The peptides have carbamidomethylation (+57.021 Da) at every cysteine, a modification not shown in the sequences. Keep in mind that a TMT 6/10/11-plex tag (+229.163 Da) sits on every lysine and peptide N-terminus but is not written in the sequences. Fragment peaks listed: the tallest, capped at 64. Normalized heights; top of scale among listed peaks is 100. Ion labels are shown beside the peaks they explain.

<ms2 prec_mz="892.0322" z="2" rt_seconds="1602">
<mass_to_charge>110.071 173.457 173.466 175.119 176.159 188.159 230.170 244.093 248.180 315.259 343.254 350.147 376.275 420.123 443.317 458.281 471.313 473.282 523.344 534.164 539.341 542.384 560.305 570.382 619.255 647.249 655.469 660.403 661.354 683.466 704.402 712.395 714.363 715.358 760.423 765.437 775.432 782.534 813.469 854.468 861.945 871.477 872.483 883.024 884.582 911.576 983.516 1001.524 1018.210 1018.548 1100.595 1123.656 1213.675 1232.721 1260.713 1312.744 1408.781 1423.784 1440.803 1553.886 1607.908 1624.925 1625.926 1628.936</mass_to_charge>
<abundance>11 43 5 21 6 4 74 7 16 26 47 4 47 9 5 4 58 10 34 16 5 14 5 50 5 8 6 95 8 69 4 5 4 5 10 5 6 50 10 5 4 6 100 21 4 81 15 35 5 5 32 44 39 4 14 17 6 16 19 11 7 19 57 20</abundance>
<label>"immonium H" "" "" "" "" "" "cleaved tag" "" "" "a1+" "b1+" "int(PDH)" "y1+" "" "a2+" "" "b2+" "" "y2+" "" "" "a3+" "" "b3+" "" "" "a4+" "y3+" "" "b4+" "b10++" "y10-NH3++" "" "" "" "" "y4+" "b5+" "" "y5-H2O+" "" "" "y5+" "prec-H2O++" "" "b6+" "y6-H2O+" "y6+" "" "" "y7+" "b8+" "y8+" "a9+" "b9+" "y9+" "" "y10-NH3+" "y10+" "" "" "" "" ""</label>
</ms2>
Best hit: IQVLVEPDHFK (confidence 0.99)
Elemental formula: C78[13C]8H137N17[15N]2O21 | Calculated monoisotopic mass: 1782.0446 Da | Precursor mass error: +3.0 ppm | Explained intensity: 75% | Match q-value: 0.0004 | Protein match: Galectin-3 (LGALS3, P17931) | Residues: 200-210 | Observed mass: 1782.050 Da | Order not shown by the fragments: none

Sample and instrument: Source organism: Homo sapiens. Conditions of this sample: material: sperm from semen; clinical group: normal. The protein sample was treated with trypsin for digestion. Tandem mass spectra were obtained on Orbitrap Fusion by means of HCD fragmentation.